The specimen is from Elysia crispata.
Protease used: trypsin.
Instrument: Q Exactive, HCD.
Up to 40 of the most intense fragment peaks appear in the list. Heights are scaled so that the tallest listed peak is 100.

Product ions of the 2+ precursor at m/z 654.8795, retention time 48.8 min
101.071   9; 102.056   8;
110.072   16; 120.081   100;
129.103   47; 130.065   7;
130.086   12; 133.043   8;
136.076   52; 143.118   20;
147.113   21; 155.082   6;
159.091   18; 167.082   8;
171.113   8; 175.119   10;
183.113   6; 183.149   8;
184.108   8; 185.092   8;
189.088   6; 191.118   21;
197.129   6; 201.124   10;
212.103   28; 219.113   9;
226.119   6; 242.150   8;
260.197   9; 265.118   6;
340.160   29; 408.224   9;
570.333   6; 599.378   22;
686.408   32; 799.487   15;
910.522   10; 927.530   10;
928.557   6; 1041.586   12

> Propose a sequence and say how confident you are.
- GIPNQISPELLK (99%)

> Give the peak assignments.
129.10  y1-H2O
686.41  y6
340.16  internal-PNQ
599.38  y5
147.11  y1
143.12  a2
799.49  y7
130.09  y1-NH3
1041.59  y9
910.52  y8-NH3
101.07  imm. Q
260.20  y2
102.06  imm. E
171.11  b2

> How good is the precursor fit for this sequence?
Compared with the calculated m/z (654.8797), the error amounts to -0.3 ppm.

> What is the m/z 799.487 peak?
The peak at m/z 799.487 is the ion y7, which here means the last 7 residues (ISPELLK), charge 1+.